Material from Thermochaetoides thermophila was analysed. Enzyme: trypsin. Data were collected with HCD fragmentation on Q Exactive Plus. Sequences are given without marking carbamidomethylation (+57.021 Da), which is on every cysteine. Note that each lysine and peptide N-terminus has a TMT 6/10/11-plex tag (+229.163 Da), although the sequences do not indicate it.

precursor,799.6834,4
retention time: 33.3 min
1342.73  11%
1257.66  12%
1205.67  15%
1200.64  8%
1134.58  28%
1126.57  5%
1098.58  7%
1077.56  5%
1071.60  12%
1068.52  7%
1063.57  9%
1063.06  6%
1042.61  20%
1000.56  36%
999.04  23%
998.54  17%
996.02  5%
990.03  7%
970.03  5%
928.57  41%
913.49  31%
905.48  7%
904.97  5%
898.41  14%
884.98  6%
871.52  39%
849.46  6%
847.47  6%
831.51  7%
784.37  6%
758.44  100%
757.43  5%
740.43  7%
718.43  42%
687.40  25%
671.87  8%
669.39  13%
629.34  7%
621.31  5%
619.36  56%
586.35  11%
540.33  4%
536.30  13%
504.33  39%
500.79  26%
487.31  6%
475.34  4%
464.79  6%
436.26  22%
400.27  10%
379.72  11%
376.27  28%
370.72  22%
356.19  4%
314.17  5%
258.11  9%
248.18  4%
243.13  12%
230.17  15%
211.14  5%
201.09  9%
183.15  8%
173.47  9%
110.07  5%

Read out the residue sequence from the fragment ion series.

The precursor's neutral mass is 3194.704 Da, given m/z 799.6834 and charge 4+.

y series, C-terminal residue first, counted from water plus a proton (19.018):
y1 376.27: +357.25 = K(+229.16)
y2 504.33: +128.06 = Q
y3 619.36: +115.03 = D
y4 718.43: +99.07 = V
y5 831.51: +113.08 = L/I
y6 928.57: +97.06 = P
y7 1042.61: +114.04 = N
y8 1205.67: +163.06 = Y
y9 1342.73: +137.06 = H
Last y ion to whole peptide (MH+): 1852.98 = a gap, left open

Beginning at a proton (1.007), read the b ions from the N-terminus:
b2 400.27: +399.26 = maybe A + V, or G + L/I, after taking off the terminal +229.16; order not shown
b3 586.35: +186.08 = W
b4 687.40: +101.05 = T
b5 758.44: +71.04 = A
b6 871.52: +113.08 = L/I
b7 1000.56: +129.04 = E
b8 1071.60: +71.04 = A
b9 1200.64: +129.04 = E
b10 1257.66: +57.02 = G

Across the two ladders, b 1257.66 to the complement of y 1342.73: 596.33 = a gap, left open

What the steps support is <399.26>WTALEAEG<596.33>HYNPLVDQK; they leave the rest open. Read L as L or I.

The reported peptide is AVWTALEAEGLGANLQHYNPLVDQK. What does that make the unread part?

Gap 399.26 -> [TMT6plex]-AV (399.268)
Gap 596.33 -> LGANLQ (596.328)
Peptide mass: 3194.713 Da (calculated).

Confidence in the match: firm
Assignments: 110.07 [H immonium] | 183.15 [int. PL-CO] | 201.09 [int. EA] | 211.14 [int. PL] | 230.17 [tag ion] | 243.13 [int. LE] | 258.11 [int. AEG] | 314.17 [int. ALE] | 356.19 [int. NLQ] | 376.27 [y1] | 400.27 [b2] | 464.79 [y6^2] | 487.31 [y2-NH3] | 504.33 [y2] | 586.35 [b3] | 619.36 [y3] | 669.39 [b4-H2O] | 671.87 [y9^2] | 687.40 [b4] | 718.43 [y4] | 740.43 [b5-H2O] | 758.44 [b5] | 831.51 [y5] | 849.46 [y12^2] | 871.52 [b6] | 884.98 [y13^2] | 904.97 [y14-NH3^2] | 905.48 [y14-NH3^2 M+1] | 913.49 [y14^2] | 928.57 [y6] | 970.03 [y15^2] | 990.03 [y16-NH3^2] | 996.02 [b17^2] | 998.54 [y16^2] | 999.04 [y16^2 M+1] | 1000.56 [b7] | 1042.61 [y7] | 1063.06 [y17^2] | 1063.57 [y17^2 M+1] | 1071.60 [b8] | 1077.56 [b18^2] | 1098.58 [y18^2] | 1134.58 [b19^2] | 1200.64 [b9] | 1205.67 [y8] | 1257.66 [b10] | 1342.73 [y9]